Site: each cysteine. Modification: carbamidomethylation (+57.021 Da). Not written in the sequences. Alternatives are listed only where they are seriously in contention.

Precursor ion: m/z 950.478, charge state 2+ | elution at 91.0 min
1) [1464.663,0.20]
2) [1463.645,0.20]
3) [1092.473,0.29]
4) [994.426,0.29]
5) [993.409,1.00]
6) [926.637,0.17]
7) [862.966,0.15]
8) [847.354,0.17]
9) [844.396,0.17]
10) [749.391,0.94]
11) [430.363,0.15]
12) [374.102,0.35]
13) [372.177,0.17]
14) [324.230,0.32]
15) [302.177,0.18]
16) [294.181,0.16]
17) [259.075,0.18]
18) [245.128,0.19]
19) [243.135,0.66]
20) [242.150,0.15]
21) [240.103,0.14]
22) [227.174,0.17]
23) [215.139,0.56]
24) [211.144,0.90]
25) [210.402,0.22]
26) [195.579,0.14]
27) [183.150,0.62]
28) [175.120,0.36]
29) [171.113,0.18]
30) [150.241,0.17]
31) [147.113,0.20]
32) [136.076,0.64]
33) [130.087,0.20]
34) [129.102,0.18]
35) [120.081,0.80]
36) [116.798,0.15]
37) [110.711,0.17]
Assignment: ILPLLEEVGSEEETEGR
How sure: strong
Could also be: none close
Modifications: none | Chemical formula: C81H134N20O32 | Taxon: Phaeodactylum tricornutum
Fragment annotation:
- 993.409: y9
- 175.120: y1
- 324.230: b3
- 1092.473: y10
- 1463.645: y13
- 227.174: b2

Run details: Sampled organism(s): Phaeodactylum tricornutum. Experimental condition: strain: Pt1 CCMP2561; material: cells; time: 7 days. Enzyme used for proteolysis: trypsin. Setup: Q Exactive HF, HCD.